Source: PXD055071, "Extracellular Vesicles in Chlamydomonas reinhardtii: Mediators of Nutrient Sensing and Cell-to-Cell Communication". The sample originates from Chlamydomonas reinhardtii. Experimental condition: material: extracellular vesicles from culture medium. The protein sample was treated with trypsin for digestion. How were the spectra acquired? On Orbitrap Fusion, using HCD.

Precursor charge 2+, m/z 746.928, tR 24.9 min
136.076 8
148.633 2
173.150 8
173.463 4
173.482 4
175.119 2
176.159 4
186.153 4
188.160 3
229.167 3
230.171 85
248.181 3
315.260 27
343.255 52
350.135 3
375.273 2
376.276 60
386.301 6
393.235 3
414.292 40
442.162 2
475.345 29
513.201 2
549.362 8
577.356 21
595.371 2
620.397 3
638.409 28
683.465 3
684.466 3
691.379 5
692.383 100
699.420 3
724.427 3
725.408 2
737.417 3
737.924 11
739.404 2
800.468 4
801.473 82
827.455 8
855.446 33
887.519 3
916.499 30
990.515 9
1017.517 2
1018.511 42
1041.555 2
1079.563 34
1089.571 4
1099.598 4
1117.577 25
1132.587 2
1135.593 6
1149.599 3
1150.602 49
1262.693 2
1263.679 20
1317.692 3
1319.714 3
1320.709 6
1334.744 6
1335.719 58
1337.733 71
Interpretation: (+229.16)-LAYDYYVK(+229.16) (firm)
PTMs: a TMT 6/10/11-plex tag on the N-terminus and a TMT 6/10/11-plex tag on K8
Chemical formula: C67[13C]8H111N11[15N]2O18
Calculated monoisotopic mass: 1491.8379 Da
Matched intensity: 75%
Bonds covered: 7 of 7
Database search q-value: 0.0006
Specificity: one end was not made by the enzyme
Stretches of unproven order: none
Explained peaks:
136.076 8 imm. Y
148.633 2 unknown
173.150 8 unknown
173.463 4 unknown
173.482 4 unknown
175.119 2 unknown
176.159 4 unknown
186.153 4 unknown
188.160 3 unknown
229.167 3 unknown
230.171 85 cleaved tag
248.181 3 unknown
315.260 27 a1
343.255 52 b1
350.135 3 int. AYD
375.273 2 unknown
376.276 60 y1
386.301 6 a2
393.235 3 unknown
414.292 40 b2
442.162 2 int. YDY
475.345 29 y2
513.201 2 int. AYDY
549.362 8 a3
577.356 21 b3
595.371 2 unknown
620.397 3 y3-H2O
638.409 28 y3
683.465 3 unknown
684.466 3 unknown
691.379 5 unknown
692.383 100 b4
699.420 3 unknown
724.427 3 unknown
725.408 2 unknown
737.417 3 unknown
737.924 11 parent-H2O++
739.404 2 unknown
800.468 4 unknown
801.473 82 y4
827.455 8 a5
855.446 33 b5
887.519 3 unknown
916.499 30 y5
990.515 9 a6
1017.517 2 unknown
1018.511 42 b6
1041.555 2 unknown
1079.563 34 y6
1089.571 4 unknown
1099.598 4 unknown
1117.577 25 b7
1132.587 2 y7-H2O
1135.593 6 unknown
1149.599 3 unknown
1150.602 49 y7
1262.693 2 unknown
1263.679 20 unknown
1317.692 3 unknown
1319.714 3 unknown
1320.709 6 unknown
1334.744 6 unknown
1335.719 58 unknown
1337.733 71 unknown